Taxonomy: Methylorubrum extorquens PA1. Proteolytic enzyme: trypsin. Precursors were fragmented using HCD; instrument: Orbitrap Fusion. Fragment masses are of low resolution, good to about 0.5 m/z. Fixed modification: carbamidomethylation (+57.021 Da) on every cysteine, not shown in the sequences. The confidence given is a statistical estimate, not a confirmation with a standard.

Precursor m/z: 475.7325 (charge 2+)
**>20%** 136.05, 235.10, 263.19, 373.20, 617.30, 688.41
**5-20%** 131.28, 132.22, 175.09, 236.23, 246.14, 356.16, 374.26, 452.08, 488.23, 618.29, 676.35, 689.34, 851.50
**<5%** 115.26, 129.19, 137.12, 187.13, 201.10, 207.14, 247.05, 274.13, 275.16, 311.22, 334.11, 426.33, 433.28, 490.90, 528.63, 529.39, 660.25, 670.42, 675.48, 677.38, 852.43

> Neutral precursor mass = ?
First m/z − 1.00728, then × 2: 949.450 Da.

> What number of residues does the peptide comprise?
8 residues in total.

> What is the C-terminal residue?
Residue: arginine (R).

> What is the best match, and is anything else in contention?
VYAEDPTR
P(correct): 99%

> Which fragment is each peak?
imm(Y) = 136.05 | y1 = 175.09 | a2 = 235.10 | b2-NH3 = 246.14 | b2 = 263.19 | b3 = 334.11 | y3-NH3 = 356.16 | y3 = 373.20 | y3 isotope = 374.26 | y7^2+ = 426.33 | y4 = 488.23 | y5 = 617.30 | y5 isotope = 618.29 | y6-H2O = 670.42 | y6 = 688.41 | y6 isotope = 689.34 | y7 = 851.50 | y7 isotope = 852.43

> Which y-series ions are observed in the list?
y1, y3, y4, y5, y6 and y7.

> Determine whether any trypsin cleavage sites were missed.
No.

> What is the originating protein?
propionyl-CoA carboxylase (KEC54_16665, A0AAX3W9I0), residues 339 to 346; the same sequence is also encoded elsewhere (other genes: 1).

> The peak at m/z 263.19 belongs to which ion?
It is b2 at m/z 263.19: the first 2 residues (VY), charge 1+.